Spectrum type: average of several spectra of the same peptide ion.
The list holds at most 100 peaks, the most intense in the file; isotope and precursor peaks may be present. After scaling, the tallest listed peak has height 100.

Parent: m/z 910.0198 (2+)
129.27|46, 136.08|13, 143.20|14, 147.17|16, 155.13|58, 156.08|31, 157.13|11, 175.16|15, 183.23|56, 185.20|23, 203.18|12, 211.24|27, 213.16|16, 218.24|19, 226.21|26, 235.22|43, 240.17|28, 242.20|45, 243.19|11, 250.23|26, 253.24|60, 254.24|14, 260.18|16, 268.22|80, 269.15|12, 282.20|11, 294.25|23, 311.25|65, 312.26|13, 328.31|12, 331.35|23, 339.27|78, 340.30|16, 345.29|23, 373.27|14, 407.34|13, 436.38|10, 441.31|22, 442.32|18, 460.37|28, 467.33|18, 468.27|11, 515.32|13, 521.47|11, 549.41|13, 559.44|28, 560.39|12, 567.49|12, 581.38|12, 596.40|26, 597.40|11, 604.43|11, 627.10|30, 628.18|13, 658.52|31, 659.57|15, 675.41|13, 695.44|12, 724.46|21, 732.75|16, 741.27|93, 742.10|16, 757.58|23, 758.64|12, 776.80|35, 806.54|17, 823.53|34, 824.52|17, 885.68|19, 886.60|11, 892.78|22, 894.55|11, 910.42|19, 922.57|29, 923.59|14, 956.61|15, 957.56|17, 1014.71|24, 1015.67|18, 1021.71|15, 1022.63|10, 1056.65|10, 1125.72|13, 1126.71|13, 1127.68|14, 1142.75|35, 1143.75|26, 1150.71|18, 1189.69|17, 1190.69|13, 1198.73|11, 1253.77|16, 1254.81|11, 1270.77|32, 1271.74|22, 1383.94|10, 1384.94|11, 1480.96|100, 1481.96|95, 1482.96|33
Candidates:
  GPLAPIQQEQVVVELAK (secure, 99%)
Molecular formula: C82H139N21O25
Explained intensity: 49%
Backbone bonds with an ion: 15 of 16
Order taken from the database: G1-P2
Explained peaks:
1480.96 y13
1481.96 y13 M+1
741.27 y13^2
268.22 b3
339.27 b4
311.25 a4
155.13 b2
129.27 y1-18
776.80 y14^2
1142.75 y10
1270.77 y11
658.52 y6
559.44 y5
240.17 a3
460.37 y4
1143.75 y10 M+1
250.23 b3-18
1014.71 y9
331.35 y3
757.58 y7
1271.74 y11 M+1
218.24 y2
885.68 y8
1015.67 y9 M+1
1253.77 y11-17
147.17 y1
1125.72 y10-17
549.41 b6
758.64 y7 M+1
560.39 y5 M+1
886.60 y8 M+1
1384.94 y12 M+1
1254.81 y11-17 M+1
521.47 a6
1383.94 y12
436.38 b5

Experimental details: The biological source of the sample is Zea mays. Acquired with HCD fragmentation. Expect fragment mass errors of up to 0.5 m/z.